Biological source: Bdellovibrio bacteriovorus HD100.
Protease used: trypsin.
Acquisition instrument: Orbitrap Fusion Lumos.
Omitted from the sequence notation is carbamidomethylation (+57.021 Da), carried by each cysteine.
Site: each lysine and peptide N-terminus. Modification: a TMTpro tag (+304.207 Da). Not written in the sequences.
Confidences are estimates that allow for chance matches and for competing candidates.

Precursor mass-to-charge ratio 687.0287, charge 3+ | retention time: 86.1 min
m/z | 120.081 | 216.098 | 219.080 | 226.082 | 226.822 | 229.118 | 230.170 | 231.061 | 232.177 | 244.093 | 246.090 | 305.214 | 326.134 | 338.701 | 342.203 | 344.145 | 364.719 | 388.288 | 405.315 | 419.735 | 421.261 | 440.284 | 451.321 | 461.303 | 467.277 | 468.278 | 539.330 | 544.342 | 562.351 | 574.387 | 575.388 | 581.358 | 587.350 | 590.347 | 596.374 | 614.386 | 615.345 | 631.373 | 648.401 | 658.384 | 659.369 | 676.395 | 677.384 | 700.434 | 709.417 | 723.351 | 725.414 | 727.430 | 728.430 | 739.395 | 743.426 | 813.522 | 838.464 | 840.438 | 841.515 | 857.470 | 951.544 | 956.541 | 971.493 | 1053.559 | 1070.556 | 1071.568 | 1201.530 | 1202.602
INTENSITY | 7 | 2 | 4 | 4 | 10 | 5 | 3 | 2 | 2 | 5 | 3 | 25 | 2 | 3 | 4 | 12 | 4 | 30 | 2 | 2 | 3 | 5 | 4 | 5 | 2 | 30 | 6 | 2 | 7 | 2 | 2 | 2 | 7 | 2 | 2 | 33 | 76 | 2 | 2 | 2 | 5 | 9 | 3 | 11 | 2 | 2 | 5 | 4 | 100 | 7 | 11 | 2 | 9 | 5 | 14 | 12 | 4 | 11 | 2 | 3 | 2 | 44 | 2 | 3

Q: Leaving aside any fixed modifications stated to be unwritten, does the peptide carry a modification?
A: No reportable modification.

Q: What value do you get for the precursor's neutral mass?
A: It is 2058.064 Da, since (m/z − 1.00728) × 3 gives that value.

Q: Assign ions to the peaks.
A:
b3: 728.430
b2: 615.345
b6: 1071.568
y2: 614.386
b1: 468.278
cleaved tag: 305.214
b4: 841.515
int LDD: 344.145
y4: 857.470
y3: 743.426
b5: 956.541
a3: 700.434
int NEK: 676.395
a2: 587.350
immonium F: 120.081
int EK: 562.351
a1: 440.284
y4-NH3: 840.438
int LD: 229.118
y3-H2O: 725.414
int NE: 244.093
int NE-H2O: 226.082
int LLD: 342.203
b6-H2O: 1053.559
int MN: 246.090
b7: 1202.602
a4: 813.522
int NEK-H2O: 658.384
int NE-CO: 216.098
y7-NH3: 1201.530
int EK-H2O: 544.342
y2-H2O: 596.374
int DD: 231.061

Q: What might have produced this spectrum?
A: YFLLDDMNEKY
Confidence in the match: near certain

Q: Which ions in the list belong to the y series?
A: y2, y3 and y4.

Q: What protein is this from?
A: HD-hydrolase domain containing protein (Bd3117, Q6MIN6), residues 310 to 320.

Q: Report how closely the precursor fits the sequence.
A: Error +0.7 ppm vs. calculated m/z 687.0282.